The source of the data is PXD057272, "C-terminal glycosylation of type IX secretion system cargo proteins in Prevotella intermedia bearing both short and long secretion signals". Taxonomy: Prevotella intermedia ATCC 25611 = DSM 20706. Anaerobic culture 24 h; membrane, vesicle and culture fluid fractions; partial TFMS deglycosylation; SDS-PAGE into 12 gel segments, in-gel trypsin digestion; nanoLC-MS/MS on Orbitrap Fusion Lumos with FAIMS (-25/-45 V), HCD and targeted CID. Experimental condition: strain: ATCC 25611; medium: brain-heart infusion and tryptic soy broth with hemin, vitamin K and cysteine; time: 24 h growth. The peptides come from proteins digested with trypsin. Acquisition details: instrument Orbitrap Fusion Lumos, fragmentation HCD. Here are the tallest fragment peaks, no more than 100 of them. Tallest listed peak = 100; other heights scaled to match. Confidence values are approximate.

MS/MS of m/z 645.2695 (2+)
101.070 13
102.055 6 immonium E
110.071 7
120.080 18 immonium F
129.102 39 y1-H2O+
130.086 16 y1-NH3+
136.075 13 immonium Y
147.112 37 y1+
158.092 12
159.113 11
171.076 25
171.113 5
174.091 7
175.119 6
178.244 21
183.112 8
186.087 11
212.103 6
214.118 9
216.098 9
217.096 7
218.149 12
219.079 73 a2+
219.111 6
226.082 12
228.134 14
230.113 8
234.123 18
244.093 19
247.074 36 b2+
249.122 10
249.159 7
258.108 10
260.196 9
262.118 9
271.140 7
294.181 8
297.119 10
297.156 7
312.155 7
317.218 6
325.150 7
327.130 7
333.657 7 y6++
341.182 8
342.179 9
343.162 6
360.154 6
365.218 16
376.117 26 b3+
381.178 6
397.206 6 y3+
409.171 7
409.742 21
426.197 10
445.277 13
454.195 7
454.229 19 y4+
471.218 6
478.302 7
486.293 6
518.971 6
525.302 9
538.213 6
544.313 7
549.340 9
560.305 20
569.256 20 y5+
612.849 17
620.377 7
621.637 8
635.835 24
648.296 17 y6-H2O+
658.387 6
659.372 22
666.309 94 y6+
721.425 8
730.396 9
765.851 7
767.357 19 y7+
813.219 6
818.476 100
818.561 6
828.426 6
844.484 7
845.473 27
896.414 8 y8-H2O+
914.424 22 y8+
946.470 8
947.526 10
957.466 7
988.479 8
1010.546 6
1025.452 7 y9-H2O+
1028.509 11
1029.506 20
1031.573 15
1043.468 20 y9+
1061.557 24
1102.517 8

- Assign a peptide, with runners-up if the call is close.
  DMEFTPDGSYK
Confidence in the match: 99%

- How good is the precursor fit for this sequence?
  From the calculated m/z, 645.2714, an error of -2.9 ppm follows.